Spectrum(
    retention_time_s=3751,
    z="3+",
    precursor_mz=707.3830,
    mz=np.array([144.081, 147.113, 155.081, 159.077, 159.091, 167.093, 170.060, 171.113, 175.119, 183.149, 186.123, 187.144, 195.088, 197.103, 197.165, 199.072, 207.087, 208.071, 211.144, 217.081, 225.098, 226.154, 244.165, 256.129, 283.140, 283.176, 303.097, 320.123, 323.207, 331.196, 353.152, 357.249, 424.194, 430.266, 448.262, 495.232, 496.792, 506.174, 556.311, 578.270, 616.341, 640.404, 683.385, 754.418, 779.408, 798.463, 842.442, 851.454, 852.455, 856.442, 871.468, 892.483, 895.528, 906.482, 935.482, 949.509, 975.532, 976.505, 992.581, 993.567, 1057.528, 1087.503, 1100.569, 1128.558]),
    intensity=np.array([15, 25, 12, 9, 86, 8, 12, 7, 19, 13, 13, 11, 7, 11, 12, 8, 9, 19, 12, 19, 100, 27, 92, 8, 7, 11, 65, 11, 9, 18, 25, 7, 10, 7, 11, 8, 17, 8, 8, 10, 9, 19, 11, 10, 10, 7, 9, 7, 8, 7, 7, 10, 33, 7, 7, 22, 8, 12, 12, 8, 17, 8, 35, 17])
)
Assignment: ASSEAVLRENAPPGTPIVSPK (very high, 99%)
Modified residues: none
Elemental formula: C92H154N26O31
Monoisotopic mass: 2119.1273 Da
Precursor mass error: -0.1 ppm
Matched intensity: 33%
Bonds covered: 10 of 20
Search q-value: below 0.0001
From protein: Protocadherin-16 (DCHS1, F6XB32)
Position in protein: 2066-2086
Identified fragments: 147.113 y1+; 244.165 y2+; 331.196 y3+; 430.266 y4+; 640.404 y6+; 798.463 y8+; 895.528 y9+; 448.262 y9++; 992.581 y10+; 496.792 y10++; 159.077 b2+; 1057.528 b10+; 1128.558 b11+; 226.154 y2-H2O+; 1100.569 a11+; 256.129 int. PGT; 283.140 int. NAP

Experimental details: The sample was prepared from Equus caballus. Plasma lysed in Na2CO3 with inhibitors, sonicated, urea/thiourea denatured, reduced (DTT), alkylated (iodoacetamide), Lys-C/trypsin digested, lipids precipitated with formic acid, desalted; processed in batches of 12; LC-MS/MS on Orbitrap (Exactive Plus / Exploris 480). The peptides result from digestion with trypsin. Tandem mass spectra were obtained by HCD.